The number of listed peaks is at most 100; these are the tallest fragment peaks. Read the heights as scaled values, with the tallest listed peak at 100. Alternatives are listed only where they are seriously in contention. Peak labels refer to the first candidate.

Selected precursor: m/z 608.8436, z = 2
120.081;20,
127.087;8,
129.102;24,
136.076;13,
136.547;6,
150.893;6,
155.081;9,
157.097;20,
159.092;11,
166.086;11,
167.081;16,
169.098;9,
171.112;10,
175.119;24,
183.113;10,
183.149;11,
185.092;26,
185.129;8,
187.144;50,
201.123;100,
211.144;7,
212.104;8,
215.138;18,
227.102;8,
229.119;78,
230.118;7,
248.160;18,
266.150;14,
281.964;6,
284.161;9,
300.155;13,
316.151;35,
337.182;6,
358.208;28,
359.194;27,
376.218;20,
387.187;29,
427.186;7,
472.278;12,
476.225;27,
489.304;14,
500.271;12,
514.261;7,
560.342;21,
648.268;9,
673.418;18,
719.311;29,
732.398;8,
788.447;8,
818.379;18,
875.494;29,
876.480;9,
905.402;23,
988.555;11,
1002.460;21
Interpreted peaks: y1-H2O (129.10) | a2 (201.12) | b2 (229.12) | y2 (248.16) | internal-DLA (300.16) | internal-ISD (316.15) | y3-H2O (358.21) | y3-NH3 (359.19) | y3 (376.22) | internal-SDLA (387.19) | y4-NH3 (472.28) | y4 (489.30) | y5 (560.34) | y6 (673.42) | y7 (788.45) | y8 (875.49) | y9 (988.56)
Putative peptide: VEISDLAIQTK
How sure: firm, 99%
Modified residues: none
Calculated mass: 1215.6711 Da
Bonds covered: 8 of 10
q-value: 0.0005
Neutral mass: 1215.673 Da
Residues whose order the peaks leave open: V1-E2, T10-K11

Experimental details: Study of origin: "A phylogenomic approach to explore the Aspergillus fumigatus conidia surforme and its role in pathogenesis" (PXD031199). Sample details: material: conidial surface peptides (trypsin shaving); medium: potato dextrose agar. Protease for the digest: trypsin. Instrument | Q Exactive HF.